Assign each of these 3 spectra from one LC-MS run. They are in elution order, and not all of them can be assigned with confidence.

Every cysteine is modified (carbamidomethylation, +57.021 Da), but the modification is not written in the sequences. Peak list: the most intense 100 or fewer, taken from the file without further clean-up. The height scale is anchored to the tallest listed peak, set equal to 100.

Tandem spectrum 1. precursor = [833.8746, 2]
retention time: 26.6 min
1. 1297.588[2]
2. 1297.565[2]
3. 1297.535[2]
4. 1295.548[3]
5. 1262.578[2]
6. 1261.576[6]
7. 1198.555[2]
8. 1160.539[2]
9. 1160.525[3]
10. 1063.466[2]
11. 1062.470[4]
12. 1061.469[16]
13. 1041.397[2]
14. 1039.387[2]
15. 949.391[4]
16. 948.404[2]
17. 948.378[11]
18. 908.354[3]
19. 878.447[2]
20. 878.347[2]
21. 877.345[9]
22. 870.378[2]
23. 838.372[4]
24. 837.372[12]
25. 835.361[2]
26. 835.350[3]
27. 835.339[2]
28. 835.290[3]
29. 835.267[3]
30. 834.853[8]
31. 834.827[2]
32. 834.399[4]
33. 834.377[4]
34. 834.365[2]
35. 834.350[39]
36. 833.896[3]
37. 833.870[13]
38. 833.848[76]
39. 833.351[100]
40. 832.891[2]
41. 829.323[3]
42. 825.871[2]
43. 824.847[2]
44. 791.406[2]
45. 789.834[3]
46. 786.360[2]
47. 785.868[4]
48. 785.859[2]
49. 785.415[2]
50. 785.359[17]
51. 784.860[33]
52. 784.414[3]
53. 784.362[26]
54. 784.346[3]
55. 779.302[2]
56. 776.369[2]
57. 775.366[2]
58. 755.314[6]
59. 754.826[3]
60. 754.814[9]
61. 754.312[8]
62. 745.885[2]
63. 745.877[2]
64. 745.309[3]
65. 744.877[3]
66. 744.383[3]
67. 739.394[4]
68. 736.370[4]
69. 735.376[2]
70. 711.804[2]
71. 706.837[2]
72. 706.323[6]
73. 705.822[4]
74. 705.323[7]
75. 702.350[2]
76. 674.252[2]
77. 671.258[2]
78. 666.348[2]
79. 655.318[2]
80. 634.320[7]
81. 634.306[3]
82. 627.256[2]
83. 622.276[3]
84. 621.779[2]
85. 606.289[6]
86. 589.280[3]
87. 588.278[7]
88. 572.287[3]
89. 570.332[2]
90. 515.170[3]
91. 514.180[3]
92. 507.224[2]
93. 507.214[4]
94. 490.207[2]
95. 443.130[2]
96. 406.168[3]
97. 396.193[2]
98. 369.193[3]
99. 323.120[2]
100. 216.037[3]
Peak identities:
634.320: y7
877.345: y8
948.378: y9
1061.469: y10
1160.539: y11
1261.576: y12
406.168: b4
507.224: b5
606.289: b6
588.278: b6-H2O
702.350: b7-NH3
589.280: b6-H2O M+1
878.347: y8 M+1
1062.470: y10 M+1
1063.466: y10 M+2
1262.578: y12 M+1
Rank 1: GYNATVLAY[Phospho]GQTGSGK, probability 90%
Modifications: phosphorylation on Y9; Elemental formula: C69H108N19O27P; Measured neutral mass: 1665.735 Da; Residues whose order the peaks leave open: G1-A4, G10-K16

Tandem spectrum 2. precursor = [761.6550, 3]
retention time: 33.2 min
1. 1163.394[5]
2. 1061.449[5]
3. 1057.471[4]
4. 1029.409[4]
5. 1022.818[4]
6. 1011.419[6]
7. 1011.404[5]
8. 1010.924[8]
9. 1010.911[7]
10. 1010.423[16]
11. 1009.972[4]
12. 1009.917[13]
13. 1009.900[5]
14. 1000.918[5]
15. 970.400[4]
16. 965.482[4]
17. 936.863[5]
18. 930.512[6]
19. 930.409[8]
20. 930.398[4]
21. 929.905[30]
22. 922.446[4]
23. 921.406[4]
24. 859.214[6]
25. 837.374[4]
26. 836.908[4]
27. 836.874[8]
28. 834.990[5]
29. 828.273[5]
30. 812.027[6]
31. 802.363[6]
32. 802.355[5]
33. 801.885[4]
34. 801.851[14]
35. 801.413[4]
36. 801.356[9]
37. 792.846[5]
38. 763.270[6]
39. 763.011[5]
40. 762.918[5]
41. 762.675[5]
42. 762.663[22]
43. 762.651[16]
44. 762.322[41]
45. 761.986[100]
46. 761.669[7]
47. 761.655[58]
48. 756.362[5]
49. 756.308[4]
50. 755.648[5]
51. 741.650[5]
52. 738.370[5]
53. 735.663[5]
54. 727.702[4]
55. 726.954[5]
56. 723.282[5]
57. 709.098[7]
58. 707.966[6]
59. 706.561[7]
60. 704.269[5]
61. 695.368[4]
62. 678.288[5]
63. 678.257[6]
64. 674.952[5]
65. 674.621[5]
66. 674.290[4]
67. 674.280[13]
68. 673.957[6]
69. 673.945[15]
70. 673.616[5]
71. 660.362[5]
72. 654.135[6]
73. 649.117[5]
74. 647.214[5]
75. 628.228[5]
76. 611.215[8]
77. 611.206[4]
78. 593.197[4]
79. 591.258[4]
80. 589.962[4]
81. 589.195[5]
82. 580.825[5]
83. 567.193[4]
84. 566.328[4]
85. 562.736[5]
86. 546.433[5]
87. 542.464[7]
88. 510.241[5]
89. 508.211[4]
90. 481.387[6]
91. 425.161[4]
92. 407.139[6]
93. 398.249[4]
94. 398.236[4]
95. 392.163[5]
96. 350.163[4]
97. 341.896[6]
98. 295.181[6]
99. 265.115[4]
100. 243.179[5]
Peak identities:
660.362: y5
801.356: y12(2+)
836.874: y13(2+)
929.905: y15(2+)
1009.917: y16(2+)
673.616: y16(3+)
265.115: b2
611.215: b5
792.846: y12-NH3(2+)
921.406: y15-NH3(2+)
1000.918: y16-H2O(2+)
407.139: b3-H2O
593.197: b5-H2O
755.648: p-H2O(3+)
761.655: p(3+)
761.986: p(3+) M+1
762.322: p(3+) M+2
762.651: p(3+) M+3
762.663: p(3+) M+3
801.851: y12(2+) M+1
802.355: y12(2+) M+2
837.374: y13(2+) M+1
930.409: y15(2+) M+1
1010.423: y16(2+) M+1
1010.924: y16(2+) M+2
1011.419: y16(2+) M+3
Rank 1: YTCGEAPDY[Phospho]DRSQWLDVK, probability 85%
Modifications: phosphorylation on Y9; Elemental formula: C96H140N25O36PS; Taxon: Homo sapiens; Measured neutral mass: 2281.943 Da; Residues whose order the peaks leave open: Y1-T2, G4-E5, P7-Q13, W14-K18

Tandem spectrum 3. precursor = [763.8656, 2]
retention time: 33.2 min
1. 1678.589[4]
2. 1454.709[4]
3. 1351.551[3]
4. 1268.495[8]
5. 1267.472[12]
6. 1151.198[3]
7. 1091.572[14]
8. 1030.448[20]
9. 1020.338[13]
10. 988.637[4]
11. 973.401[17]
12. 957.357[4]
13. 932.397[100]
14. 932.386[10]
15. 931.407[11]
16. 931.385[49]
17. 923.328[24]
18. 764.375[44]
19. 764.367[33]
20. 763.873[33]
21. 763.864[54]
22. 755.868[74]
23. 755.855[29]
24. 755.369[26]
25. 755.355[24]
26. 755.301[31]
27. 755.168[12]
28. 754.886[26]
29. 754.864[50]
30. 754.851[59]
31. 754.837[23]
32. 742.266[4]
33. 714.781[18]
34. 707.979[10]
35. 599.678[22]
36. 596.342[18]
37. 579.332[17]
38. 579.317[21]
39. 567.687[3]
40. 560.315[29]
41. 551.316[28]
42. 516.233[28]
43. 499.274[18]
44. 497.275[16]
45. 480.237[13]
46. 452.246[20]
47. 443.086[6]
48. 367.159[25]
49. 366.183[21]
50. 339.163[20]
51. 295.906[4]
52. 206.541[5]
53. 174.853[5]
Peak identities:
931.385: y7
1030.448: y8
497.275: b5
596.342: b6
366.183: b4-H2O
367.159: b4-NH3
480.237: b5-NH3
579.317: b6-NH3
1091.572: b11-H2O
754.864: p-H2O(2+)
763.864: p(2+)
764.367: p(2+) M+1
932.386: y7 M+1
Rank 1: QPSALVPSVTEY[Phospho]R, probability 60%
Measured neutral mass: 1525.717 Da

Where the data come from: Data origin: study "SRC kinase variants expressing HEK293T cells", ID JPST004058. Source organism: Homo sapiens. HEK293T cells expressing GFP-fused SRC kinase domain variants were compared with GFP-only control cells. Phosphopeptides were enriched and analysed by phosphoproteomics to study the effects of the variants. The sample: strain: HEK293T; material: cell lysate; extract: TiO2 phosphopeptide enrichment. Proteolysis: trypsin.